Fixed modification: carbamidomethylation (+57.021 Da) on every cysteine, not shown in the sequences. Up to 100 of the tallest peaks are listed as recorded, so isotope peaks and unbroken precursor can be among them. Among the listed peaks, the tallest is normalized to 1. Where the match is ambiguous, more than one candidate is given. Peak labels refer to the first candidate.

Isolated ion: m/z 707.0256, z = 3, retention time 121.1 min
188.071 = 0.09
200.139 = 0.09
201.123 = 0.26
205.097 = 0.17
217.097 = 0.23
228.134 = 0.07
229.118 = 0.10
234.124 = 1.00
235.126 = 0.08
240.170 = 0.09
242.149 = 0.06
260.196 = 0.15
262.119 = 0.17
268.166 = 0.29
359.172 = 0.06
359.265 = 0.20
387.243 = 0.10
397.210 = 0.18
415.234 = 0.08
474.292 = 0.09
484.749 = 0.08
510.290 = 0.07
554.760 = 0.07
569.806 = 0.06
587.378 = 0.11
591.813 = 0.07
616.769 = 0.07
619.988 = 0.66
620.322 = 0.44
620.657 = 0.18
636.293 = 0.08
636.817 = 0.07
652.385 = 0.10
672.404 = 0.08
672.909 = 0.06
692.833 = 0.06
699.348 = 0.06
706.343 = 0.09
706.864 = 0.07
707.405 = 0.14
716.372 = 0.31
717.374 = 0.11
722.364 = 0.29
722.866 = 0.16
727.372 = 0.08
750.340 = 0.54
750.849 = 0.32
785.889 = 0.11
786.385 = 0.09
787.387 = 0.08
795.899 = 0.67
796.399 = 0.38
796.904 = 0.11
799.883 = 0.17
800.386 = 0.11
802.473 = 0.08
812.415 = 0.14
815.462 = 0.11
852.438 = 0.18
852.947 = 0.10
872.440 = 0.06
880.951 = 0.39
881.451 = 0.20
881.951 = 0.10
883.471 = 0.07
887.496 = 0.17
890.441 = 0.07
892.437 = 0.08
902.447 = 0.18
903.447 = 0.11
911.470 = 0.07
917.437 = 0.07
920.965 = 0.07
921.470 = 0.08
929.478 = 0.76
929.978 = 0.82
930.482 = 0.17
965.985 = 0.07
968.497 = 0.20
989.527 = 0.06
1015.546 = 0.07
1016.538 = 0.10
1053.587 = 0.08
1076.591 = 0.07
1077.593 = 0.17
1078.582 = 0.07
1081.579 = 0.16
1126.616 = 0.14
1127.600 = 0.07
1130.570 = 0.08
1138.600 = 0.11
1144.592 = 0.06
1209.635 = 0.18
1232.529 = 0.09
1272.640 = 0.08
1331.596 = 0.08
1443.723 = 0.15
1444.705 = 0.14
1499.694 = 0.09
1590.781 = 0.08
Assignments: 234.124 = a2; 235.126 = a2+i; 260.196 = y2; 262.119 = b2; 268.166 = internal PGI; 359.172 = b3; 359.265 = y3; 415.234 = internal FPGI; 474.292 = y4; 587.378 = y5; 619.988 = y16^3; 620.322 = y16^3+i; 620.657 = y16^3+2i; 722.364 = y12^2; 722.866 = y12^2+i; 795.899 = y13^2; 796.399 = y13^2+i; 796.904 = y13^2+2i; 852.438 = y14^2; 852.947 = y14^2+i; 872.440 = y15-17^2; 880.951 = y15^2; 881.451 = y15^2+i; 881.951 = y15^2+2i; 887.496 = y7; 920.965 = y16-17^2; 921.470 = y16-17^2+i; 929.478 = y16^2; 929.978 = y16^2+i; 930.482 = y16^2+2i; 1016.538 = y8; 1144.592 = y9; 1272.640 = y10; 1443.723 = y12; 1590.781 = y13
Likeliest peptide: NFPGIFGNQQQ(deam)HYLDVIK
Certainty: 65%
Other candidates: NFPGIFGNQQ(deam)QHYLDVIK (30%)
Same sequence; the site is what is uncertain.
From protein: Importin-5 (IPO5, O00410)
Position in protein: 157-174
Neutral mass: 2118.055 Da

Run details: The sample analysed here came from Homo sapiens. Sample details: run type: fraction series; material: cell lysate tryptic digest; method: 2D SCX-RP UHPLC-MS/MS, long gradients; fraction: SCX 50 mM salt step. Precursors were fragmented using HCD.